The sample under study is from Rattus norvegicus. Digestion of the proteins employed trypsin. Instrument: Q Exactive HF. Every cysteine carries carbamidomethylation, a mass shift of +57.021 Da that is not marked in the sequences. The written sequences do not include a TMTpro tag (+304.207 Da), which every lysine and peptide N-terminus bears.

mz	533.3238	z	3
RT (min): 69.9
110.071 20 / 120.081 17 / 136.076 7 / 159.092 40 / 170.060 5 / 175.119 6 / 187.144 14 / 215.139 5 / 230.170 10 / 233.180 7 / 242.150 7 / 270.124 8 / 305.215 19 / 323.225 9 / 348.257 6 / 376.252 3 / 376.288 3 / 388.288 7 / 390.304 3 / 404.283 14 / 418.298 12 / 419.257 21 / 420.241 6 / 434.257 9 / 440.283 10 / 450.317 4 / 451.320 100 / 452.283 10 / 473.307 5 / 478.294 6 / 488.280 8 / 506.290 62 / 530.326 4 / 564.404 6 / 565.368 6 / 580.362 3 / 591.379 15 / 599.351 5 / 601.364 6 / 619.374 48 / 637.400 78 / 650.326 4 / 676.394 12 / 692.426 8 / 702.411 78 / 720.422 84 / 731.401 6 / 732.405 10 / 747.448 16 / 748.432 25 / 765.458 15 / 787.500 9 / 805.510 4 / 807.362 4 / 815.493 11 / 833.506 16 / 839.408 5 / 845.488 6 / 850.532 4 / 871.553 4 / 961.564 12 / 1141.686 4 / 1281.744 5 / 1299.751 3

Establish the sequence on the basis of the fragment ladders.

The 3+ precursor at m/z 533.3238 corresponds to a neutral mass of 1596.950 Da.

y series read C-terminus first; origin at water plus a proton (19.018):
y1 451.320: +432.302 = K(+304.21)
y2 637.400: +186.080 = W
y3 765.458: +128.058 = Q
Last y ion to whole peptide (MH+): 832.50 = residues left unassigned

b ladder as read from the N-terminus, with a proton (1.007) as the base:
b1 419.257: +418.250 = N with the terminal +304.21
b2 506.290: +87.033 = S
b3 619.374: +113.084 = L/I
b4 720.422: +101.048 = T
b5 833.506: +113.084 = L/I
b6 961.564: +128.058 = Q
Remainder from the last b ion to MH+ minus water: 618.38 = a gap (could be K(+304.21) + W, in either order)

Match = NSLTLQWK, mass (calc.) = 1596.948 Da. Telling L from I takes more than these masses.

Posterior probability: 99%
Matched peaks:
imm. W: 159.092
LT-CO internal: 187.144
LT internal: 215.139
LQ internal: 242.150
tag ion: 305.215
b1: 419.257
y1: 451.320
a2: 478.294
b2-H2O: 488.280
b2: 506.290
a3: 591.379
b3-H2O: 601.364
b3: 619.374
y2: 637.400
a4: 692.426
b4-H2O: 702.411
b4: 720.422
y3-H2O: 747.448
y3-NH3: 748.432
y3: 765.458
a5: 805.510
b5-H2O: 815.493
b5: 833.506
b6: 961.564